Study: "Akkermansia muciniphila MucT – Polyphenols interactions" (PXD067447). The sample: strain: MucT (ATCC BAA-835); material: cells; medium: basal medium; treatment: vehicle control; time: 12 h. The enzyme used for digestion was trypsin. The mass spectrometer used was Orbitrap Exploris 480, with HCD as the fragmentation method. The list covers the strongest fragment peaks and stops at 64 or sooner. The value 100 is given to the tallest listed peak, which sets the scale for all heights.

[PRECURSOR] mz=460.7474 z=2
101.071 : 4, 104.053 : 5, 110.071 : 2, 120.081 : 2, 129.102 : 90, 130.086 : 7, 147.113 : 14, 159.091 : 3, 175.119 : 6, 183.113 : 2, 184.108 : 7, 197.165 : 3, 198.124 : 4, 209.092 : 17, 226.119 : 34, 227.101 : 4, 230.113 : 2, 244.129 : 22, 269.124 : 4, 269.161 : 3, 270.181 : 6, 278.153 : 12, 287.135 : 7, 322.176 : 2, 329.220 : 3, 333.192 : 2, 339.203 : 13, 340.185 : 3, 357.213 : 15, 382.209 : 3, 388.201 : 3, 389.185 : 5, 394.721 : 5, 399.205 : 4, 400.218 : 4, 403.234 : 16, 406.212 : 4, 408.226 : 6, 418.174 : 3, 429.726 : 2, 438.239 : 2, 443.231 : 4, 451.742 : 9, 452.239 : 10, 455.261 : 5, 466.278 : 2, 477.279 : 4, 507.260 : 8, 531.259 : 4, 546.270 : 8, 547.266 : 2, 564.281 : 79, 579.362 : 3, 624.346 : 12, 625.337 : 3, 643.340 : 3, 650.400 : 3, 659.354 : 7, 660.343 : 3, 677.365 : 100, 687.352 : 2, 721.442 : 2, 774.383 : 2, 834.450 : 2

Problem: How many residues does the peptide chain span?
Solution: 8 residues.

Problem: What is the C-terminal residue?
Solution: K, lysine.

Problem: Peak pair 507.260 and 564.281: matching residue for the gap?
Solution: Observed difference: 57.021. Matching residue: glycine (G). Residue mass: 57.021.

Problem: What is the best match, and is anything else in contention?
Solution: DKLGTQMK (confident, 99%)

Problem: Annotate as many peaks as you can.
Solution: 147.11 is y1 +K, 278.15 is y2 +M, 406.21 is y3 +Q, 507.26 is y4 +T, 564.28 is y5 +G, 677.37 is y6 +L, 403.23 is y7 2+ +K, 244.13 is b2 +DK, 357.21 is b3 +L, 643.34 is b6 +GTQ, 322.18 is b6 2+, 774.38 is b7 +M, 129.10 is y1-H2O, 130.09 is y1-NH3, 388.20 is y3-H2O, 389.19 is y3-NH3, 546.27 is y5-H2O, 659.35 is y6-H2O, 660.34 is y6-NH3, 394.72 is y7-NH3 2+, 226.12 is b2-H2O, 227.10 is b2-NH3, 339.20 is b3-H2O, 340.19 is b3-NH3, 329.22 is a3, 451.74 is prec-H2O 2+, 230.11 is internal TQ, 269.12 is internal GTQ-H2O, 287.14 is internal GTQ, 400.22 is internal LGTQ, 418.17 is internal GTQM, 101.07 is imm. Q, 104.05 is imm. M, 452.24 is prec-H2O 2+ isotope

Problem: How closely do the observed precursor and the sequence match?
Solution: Error +0.6 ppm vs. calculated m/z 460.7471.

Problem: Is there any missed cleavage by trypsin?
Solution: 1 altogether: after K2.

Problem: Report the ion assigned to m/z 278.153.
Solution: At m/z 278.153 the ion is y2, which denotes the last 2 residues (MK), charge 1+.